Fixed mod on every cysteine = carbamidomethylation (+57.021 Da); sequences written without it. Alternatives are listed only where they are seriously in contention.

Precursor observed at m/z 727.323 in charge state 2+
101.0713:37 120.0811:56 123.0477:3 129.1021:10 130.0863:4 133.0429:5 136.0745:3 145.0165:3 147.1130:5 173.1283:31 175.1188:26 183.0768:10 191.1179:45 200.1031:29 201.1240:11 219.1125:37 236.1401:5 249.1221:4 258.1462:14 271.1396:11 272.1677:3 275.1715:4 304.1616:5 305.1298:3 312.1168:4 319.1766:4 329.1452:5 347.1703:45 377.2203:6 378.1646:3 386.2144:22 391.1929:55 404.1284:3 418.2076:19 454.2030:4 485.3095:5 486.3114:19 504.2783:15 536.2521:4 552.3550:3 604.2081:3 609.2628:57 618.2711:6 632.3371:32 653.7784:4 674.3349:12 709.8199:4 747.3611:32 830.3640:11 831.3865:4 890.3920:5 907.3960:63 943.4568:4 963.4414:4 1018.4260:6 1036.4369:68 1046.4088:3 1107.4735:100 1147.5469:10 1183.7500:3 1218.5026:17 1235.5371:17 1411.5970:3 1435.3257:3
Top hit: FAQAECDQISER (secure)
Monoisotopic mass: 1452.6303 Da
Intensity explained: 80%
Bonds covered: 10 of 11
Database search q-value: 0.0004
Taxon: Psylliodes chrysocephalus
Stretches of unproven order: F1-A2
Interpreted peaks: 1107.47 = y9 | 1036.44 = y8 | 907.40 = y7 | 609.26 = y10-H2O++ | 120.08 = Imm-F | 391.19 = y3 | 347.17 = b3 | 191.12 = a2 | 101.07 = Imm-Q | 219.11 = b2 | 747.36 = y6 | 632.34 = y5 | 173.13 = int(IS-CO) | 200.10 = int(AQ) | 175.12 = y1 | 418.21 = b4 | 1218.50 = y10-NH3 | 1235.54 = y10 | 504.28 = y4 | 271.14 = int(AQA) | 201.12 = int(IS) | 1018.43 = y8-H2O | 618.27 = y10++ | 304.16 = y2 | 329.15 = int(QAE) | 133.04 = Imm-C(cam) | 454.20 = y7++ | 319.18 = a3

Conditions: This sample is of Psylliodes chrysocephalus origin. Sample conditions: material: whole body, adult females (pool of 4). The peptides come from proteins digested with trypsin. Acquisition: HCD on Q Exactive.